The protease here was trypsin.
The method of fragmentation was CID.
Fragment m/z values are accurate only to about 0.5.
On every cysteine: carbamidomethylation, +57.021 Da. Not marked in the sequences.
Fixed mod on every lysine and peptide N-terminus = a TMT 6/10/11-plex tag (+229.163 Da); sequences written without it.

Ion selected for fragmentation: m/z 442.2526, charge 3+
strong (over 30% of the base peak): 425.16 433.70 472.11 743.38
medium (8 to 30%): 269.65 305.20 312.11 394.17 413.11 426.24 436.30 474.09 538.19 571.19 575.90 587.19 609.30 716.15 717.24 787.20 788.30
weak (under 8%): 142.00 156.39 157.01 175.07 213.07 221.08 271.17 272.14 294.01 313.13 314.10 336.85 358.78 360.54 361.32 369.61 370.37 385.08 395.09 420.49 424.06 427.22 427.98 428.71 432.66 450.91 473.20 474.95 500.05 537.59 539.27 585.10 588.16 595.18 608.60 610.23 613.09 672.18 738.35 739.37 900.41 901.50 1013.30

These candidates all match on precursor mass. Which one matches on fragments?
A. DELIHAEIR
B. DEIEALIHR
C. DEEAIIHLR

It is B, DEIEALIHR.

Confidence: 99%
Ion assignments:
mz,ion
425.16,y3
716.15,b4
787.20,b5
312.11,y2
609.30,y5
305.20,y5++
587.19,b3
474.09,b2
538.19,y4
436.30,precursor-H2O+++
788.30,b5 isotope
575.90,b8++
717.24,b4 isotope
394.17,b5++
269.65,y4++
900.41,b6
175.07,y1
539.27,y4 isotope
358.78,b4++
213.07,y3++
588.16,b3 isotope
610.23,y5 isotope
369.61,y6++
901.50,b6 isotope
738.35,y6
385.08,b5-H2O++
474.95,b2 isotope
739.37,y6 isotope